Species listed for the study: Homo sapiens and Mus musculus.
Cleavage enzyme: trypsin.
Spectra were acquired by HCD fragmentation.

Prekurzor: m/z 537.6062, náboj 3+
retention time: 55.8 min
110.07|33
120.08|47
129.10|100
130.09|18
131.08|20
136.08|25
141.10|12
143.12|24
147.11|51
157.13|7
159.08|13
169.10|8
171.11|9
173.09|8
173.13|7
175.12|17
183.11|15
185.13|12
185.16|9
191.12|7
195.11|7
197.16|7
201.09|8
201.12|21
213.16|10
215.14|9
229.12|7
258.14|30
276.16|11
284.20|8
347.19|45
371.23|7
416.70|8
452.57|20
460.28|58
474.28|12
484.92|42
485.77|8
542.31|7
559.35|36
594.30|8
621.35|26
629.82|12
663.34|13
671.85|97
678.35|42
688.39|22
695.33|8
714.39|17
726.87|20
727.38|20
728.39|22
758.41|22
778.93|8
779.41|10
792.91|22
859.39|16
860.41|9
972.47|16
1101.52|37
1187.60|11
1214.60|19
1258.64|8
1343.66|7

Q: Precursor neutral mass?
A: 1609.797 Da, i.e. (m/z − 1.00728) × 3.

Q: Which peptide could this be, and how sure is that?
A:
1) SAPPADNSLHFLWR (0.99)

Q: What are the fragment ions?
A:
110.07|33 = Imm-H
120.08|47 = Imm-F
129.10|100 = none
130.09|18 = none
131.08|20 = a2
136.08|25 = none
141.10|12 = none
143.12|24 = none
147.11|51 = none
157.13|7 = none
159.08|13 = b2
169.10|8 = none
171.11|9 = none
173.09|8 = none
173.13|7 = none
175.12|17 = y1
183.11|15 = none
185.13|12 = none
185.16|9 = none
191.12|7 = none
195.11|7 = none
197.16|7 = none
201.09|8 = none
201.12|21 = none
213.16|10 = none
215.14|9 = none
229.12|7 = none
258.14|30 = none
276.16|11 = none
284.20|8 = none
347.19|45 = none
371.23|7 = none
416.70|8 = none
452.57|20 = y11+++
460.28|58 = none
474.28|12 = y3
484.92|42 = y12+++
485.77|8 = none
542.31|7 = none
559.35|36 = none
594.30|8 = y9++
621.35|26 = y4
629.82|12 = y10++
663.34|13 = none
671.85|97 = none
678.35|42 = y11++
688.39|22 = none
695.33|8 = none
714.39|17 = none
726.87|20 = y12++
727.38|20 = y12++ 13C
728.39|22 = none
758.41|22 = y5
778.93|8 = none
779.41|10 = none
792.91|22 = none
859.39|16 = none
860.41|9 = none
972.47|16 = b10-H2O
1101.52|37 = none
1187.60|11 = y9
1214.60|19 = none
1258.64|8 = y10
1343.66|7 = none
Probable co-eluting peptide: KLELSENRISGDLEVLAEK, 4+, precursor 536.55. Ions: y1 147.11, y2 276.16, y3 347.19, b3 371.23, y4 460.28, y5 559.35, y6 688.39